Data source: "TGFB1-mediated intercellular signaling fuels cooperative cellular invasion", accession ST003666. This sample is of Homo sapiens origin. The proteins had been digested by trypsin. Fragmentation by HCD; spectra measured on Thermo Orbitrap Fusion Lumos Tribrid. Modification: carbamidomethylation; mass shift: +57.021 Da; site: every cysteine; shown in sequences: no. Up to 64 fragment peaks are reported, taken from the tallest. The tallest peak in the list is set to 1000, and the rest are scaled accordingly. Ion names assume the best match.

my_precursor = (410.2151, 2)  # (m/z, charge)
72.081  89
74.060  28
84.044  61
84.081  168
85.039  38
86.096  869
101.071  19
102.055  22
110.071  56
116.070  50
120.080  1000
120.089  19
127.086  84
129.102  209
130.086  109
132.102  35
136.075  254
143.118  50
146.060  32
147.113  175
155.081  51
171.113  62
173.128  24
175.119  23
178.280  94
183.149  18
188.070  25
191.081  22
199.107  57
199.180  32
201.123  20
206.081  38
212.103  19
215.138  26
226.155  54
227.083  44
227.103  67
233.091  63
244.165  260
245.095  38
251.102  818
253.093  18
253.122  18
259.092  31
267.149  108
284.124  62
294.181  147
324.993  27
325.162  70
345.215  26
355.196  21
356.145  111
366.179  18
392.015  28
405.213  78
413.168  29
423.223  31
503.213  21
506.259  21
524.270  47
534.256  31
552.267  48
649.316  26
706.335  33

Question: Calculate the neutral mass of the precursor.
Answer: From (m/z − 1.00728) × 2 we get 818.416 Da.

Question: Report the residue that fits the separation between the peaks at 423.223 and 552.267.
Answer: Spacing 129.044 -> glutamate (E), residue mass 129.043.

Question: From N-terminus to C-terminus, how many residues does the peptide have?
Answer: Residues: 7.

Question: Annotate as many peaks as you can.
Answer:
  72.08 V immonium
  84.04 E-H2O immonium
  84.08 K-NH3 immonium
  102.06 E immonium
  120.08 F immonium
  129.10 y1-H2O
  130.09 y1-NH3
  143.12 a2
  147.11 y1
  171.11 b2
  294.18 y2
  325.16 y5++
  356.15 internal PEE
  405.21 y3-H2O
  423.22 y3
  503.21 internal PEEF
  534.26 y4-H2O
  552.27 y4
  649.32 y5

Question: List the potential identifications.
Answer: VAPEEFK
Assignment confidence: probable, 95%

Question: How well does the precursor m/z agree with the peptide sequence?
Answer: We calculate m/z 410.2160, so the error is -2.2 ppm.

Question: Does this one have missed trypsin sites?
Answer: No, none.